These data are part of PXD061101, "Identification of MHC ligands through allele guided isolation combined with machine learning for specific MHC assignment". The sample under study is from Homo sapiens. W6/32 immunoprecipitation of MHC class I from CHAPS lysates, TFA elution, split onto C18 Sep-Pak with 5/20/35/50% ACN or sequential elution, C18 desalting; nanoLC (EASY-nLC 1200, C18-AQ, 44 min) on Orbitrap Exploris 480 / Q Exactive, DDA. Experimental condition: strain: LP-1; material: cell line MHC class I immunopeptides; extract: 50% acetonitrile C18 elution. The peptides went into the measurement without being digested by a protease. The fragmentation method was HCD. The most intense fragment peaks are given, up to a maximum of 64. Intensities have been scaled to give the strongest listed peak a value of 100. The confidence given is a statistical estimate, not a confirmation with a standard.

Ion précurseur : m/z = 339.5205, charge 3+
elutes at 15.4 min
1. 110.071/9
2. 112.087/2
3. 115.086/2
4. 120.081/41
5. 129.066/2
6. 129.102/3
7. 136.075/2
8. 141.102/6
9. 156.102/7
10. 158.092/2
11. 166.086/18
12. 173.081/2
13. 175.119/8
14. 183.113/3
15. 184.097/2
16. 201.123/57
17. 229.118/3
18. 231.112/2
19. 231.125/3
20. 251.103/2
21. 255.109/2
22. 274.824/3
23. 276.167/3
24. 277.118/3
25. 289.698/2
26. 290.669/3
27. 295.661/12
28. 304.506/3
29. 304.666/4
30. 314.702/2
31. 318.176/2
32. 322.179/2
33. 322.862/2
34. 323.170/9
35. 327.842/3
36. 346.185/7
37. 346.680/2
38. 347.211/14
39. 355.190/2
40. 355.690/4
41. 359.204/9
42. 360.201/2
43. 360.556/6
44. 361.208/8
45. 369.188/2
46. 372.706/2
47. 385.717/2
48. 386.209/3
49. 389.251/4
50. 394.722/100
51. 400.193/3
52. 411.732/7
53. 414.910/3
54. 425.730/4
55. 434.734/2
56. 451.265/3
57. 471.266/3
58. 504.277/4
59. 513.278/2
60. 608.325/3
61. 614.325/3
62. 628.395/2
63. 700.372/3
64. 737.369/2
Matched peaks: y7²⁺ (394.722), a2 (201.123), y6²⁺ (359.204), y1 (175.119), y4 (504.277), y3 (389.251), y6-NH3 (700.372), y7-NH3²⁺ (386.209), b2 (229.118), int AGRD (400.193), y8²⁺ (451.265), y2 (276.167), y1-NH3 (158.092), int AG (129.066), y5-NH3²⁺ (322.179), b5 (513.278), imm. R-NH3 (112.087), y7-H2O²⁺ (385.717)
First choice: DIAGRDITR (0.99)
Mods: none | Monoisotopic mass: 1015.5411 Da | Error: -1.4 ppm | Source protein: Actin-related protein 2 (ACTR2, P61160) | Measured neutral mass: 1015.540 Da | Order taken from the database: G4-R5